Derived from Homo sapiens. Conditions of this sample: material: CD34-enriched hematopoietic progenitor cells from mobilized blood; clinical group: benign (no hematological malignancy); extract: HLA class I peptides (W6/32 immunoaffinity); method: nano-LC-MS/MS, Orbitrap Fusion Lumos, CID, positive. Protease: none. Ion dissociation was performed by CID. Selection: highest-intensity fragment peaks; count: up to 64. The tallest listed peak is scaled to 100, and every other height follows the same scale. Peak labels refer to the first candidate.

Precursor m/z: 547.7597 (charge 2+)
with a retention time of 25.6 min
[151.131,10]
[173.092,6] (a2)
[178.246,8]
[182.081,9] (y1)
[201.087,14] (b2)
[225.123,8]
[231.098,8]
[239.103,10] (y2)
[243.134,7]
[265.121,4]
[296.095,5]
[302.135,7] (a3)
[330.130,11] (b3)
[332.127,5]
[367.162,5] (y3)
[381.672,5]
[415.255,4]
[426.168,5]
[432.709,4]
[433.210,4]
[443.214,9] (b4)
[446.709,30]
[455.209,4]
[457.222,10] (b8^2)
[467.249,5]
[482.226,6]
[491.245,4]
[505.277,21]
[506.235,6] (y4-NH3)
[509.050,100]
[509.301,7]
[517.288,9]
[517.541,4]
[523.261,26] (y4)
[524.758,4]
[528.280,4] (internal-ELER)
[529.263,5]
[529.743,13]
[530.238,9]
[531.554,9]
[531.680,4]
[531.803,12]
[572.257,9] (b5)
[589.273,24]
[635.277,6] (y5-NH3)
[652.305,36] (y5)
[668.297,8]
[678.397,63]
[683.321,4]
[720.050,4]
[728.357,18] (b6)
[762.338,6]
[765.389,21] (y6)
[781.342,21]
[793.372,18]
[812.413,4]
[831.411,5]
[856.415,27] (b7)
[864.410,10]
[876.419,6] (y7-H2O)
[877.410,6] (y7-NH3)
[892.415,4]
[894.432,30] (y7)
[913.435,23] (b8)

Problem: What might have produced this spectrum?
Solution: AEELERQGY, 99%

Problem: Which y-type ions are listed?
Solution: y1, y2, y3, y4, y5, y6 and y7.

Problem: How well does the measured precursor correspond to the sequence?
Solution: m/z (calc) = 547.7593; error = +0.8 ppm.